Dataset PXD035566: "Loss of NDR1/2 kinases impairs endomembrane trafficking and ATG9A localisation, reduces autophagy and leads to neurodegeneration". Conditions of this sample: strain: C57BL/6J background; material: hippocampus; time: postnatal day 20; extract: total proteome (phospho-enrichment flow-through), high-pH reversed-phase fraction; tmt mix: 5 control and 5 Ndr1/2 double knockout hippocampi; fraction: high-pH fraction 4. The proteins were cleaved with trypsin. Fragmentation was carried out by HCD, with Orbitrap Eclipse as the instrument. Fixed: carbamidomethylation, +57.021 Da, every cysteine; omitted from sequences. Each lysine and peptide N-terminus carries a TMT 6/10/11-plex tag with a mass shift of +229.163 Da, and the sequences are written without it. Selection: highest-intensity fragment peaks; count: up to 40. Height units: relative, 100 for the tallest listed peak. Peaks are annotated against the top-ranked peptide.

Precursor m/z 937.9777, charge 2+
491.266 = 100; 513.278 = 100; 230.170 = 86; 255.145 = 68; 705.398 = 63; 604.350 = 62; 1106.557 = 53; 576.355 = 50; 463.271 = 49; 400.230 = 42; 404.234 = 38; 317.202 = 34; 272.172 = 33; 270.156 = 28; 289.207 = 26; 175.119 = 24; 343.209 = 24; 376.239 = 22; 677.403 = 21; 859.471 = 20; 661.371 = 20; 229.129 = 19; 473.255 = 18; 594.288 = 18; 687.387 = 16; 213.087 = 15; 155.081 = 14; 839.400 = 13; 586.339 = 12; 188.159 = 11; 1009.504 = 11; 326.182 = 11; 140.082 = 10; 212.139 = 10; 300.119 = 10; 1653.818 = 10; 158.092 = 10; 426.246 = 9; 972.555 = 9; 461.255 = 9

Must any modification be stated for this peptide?
Reportable modification: yes; oxidation on M14.

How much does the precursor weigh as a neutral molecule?
The m/z less the proton mass (1.00728), all multiplied by 2, is 1873.941 Da.

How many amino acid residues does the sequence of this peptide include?
Peptide length = 17 residues.

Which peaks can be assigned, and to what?
175.12  y1
272.17  y2
343.21  y3
317.20  b1
404.23  b2
491.27  b3
604.35  b4
705.40  b5
859.47  b7
972.56  b8
158.09  y1-NH3
255.15  y2-NH3
326.18  y3-NH3
426.25  y4-CH4SO
513.28  y5-CH4SO
839.40  y9-CH4SO
1009.50  y11-CH4SO
1106.56  y12-CH4SO
473.26  b3-H2O
586.34  b4-H2O
687.39  b5-H2O
289.21  a1
376.24  a2
463.27  a3
576.36  a4
677.40  a5
155.08  int. PG
213.09  int. PD
300.12  int. PDS
230.17  tag ion

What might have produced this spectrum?
- SSSLTPGLGGPDSM[Oxidation]APR (confident, 99%)

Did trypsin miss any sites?
No, none.

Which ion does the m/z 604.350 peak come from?
The ion b4 accounts for m/z 604.350: the first 4 residues (SSSL), charge 1+.

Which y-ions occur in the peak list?
y1, y2 and y3.